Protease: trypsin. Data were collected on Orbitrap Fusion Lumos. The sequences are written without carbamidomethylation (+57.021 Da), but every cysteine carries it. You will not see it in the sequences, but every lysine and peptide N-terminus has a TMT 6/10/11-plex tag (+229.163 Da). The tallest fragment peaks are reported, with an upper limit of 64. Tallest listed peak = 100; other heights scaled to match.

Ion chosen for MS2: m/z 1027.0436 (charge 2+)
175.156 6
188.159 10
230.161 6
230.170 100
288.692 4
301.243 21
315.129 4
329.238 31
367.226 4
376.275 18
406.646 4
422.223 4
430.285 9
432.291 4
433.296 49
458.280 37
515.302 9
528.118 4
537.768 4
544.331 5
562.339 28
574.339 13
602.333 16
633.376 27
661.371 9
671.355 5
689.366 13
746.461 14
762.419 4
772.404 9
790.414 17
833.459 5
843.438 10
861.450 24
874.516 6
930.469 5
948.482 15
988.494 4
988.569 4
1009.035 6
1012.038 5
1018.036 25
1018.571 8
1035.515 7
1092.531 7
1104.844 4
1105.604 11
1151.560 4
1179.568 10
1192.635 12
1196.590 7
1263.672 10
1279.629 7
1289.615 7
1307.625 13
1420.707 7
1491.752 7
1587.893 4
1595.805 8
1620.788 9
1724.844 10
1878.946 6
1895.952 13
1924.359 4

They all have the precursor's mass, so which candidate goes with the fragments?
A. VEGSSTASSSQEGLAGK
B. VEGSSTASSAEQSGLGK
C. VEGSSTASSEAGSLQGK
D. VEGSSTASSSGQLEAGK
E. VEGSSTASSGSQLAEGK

E, peptide VEGSSTASSGSQLAEGK. Counting the matched b and y ions gives 18 for A, 18 for B, 18 for C, 24 for D and 27 for E.

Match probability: 99%
Labelled peaks:
y1 +K 376.28
y2 +G 433.30
y3 +E 562.34
y4 +A 633.38
y5 +L 746.46
y6 +Q 874.52
y8 +GS 1018.57
y9 +S 1105.60
y10 +S 1192.64
y11 +A 1263.67
y15 1595.81
y16 +E 1724.84
b1 +V 329.24
b2 +E 458.28
b3 +G 515.30
b4 +S 602.33
b5 +S 689.37
b6 +T 790.41
b7 +A 861.45
b8 +S 948.48
b9 +S 1035.52
b10 +G 1092.53
b11 +S 1179.57
b12 +Q 1307.63
b13 +L 1420.71
b14 +A 1491.75
b15 +E 1620.79
y3-H2O 544.33
b5-H2O 671.36
b6-H2O 772.40
b7-H2O 843.44
b8-H2O 930.47
b12-H2O 1289.62
a1 301.24
a2 430.29
a4 574.34
a5 661.37
a6 762.42
a7 833.46
a12 1279.63
precursor-H2O++ 1018.04
tag ion 230.17